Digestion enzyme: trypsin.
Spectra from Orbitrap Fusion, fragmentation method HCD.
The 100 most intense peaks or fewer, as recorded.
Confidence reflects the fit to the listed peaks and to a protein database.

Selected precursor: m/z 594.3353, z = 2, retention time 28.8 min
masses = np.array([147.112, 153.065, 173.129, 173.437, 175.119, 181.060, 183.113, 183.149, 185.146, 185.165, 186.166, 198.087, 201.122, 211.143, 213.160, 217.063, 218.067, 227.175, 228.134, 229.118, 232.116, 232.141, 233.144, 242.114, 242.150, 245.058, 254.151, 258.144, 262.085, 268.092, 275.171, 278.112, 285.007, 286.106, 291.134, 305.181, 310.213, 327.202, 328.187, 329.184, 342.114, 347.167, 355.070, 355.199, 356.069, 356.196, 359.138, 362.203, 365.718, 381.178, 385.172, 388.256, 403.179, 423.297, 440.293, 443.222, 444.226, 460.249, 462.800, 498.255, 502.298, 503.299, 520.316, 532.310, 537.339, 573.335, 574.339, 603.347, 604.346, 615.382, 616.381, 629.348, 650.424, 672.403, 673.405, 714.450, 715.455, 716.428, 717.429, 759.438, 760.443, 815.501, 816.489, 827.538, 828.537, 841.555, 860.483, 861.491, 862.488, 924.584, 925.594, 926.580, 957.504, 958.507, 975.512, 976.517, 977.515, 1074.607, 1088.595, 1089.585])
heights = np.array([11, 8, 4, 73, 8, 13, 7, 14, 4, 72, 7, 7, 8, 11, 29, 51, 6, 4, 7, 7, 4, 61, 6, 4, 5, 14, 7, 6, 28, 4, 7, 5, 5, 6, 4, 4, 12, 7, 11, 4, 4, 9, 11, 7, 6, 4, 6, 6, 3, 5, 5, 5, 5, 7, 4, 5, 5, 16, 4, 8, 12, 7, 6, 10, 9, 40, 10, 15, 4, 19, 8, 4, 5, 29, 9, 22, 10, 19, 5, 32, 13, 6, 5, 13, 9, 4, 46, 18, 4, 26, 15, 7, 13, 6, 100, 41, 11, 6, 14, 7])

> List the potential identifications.
VLDTSVIIDGR
P(correct): 0.99

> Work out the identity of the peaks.
- y9, 975.512
- a2, 185.165
- y2, 232.141
- y8, 860.483
- y9 M+1, 976.517
- y5, 573.335
- y7, 759.438
- b2, 213.160
- y6, 672.403
- y8 M+1, 861.491
- y4, 460.249
- y10, 1088.595
- y9-H2O, 957.504
- y7 M+1, 760.443
- y9 M+2, 977.515
- b3, 328.187
- y5 M+1, 574.339
- y3, 347.167
- y6 M+1, 673.405
- LD-CO internal, 201.122
- b5-H2O, 498.255
- y1, 175.119
- LD internal, 229.118
- a2 M+1, 186.166
- y2 M+1, 233.144
- y9-H2O M+1, 958.507
- y4-NH3, 443.222
- II internal, 227.175
- y8 M+2, 862.488
Apparently also in the isolation window: M[Oxidation]NPLVINLQK/2 at m/z 593.34, with y1 147.112, b2 262.085, y2 275.171, b3 359.138, y3 388.256, y4 502.298, y5 615.382, y6 714.450, y7 827.538, y8 924.584